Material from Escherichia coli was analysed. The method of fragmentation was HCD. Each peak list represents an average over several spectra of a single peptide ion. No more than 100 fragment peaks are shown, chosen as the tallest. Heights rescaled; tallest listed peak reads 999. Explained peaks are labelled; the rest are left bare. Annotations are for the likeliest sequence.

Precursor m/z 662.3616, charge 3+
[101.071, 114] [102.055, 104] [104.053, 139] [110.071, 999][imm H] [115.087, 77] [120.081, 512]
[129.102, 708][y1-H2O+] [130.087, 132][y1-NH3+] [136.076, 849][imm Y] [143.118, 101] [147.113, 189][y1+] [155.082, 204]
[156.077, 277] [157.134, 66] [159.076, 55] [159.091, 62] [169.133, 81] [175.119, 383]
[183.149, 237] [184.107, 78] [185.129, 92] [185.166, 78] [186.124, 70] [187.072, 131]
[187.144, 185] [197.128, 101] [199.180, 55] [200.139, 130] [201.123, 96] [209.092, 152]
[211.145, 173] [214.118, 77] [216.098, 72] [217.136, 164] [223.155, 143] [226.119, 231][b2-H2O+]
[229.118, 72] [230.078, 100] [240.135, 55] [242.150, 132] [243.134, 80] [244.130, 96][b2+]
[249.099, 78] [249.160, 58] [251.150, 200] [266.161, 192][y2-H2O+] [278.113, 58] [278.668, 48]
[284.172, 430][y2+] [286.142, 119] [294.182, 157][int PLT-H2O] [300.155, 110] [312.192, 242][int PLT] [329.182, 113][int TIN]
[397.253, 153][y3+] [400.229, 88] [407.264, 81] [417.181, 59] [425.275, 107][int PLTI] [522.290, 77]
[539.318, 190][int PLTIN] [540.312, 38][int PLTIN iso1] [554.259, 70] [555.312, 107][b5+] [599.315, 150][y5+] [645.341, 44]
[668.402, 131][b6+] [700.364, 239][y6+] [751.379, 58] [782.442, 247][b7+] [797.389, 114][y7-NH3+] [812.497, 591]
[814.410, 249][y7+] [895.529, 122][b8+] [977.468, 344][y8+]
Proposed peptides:
- DKPLTINLLYNTSDLHK 99%
Modifications: none | Formula: C89H145N23O28 | Calculated mass: 1984.0629 Da | Bonds covered: 12 of 16 | Protein: Periplasmic oligopeptide-binding protein OppA (oppA, P23843) | Taxon: Escherichia coli | Residues whose order the peaks leave open: D1-K2, P3-T5, S13-D14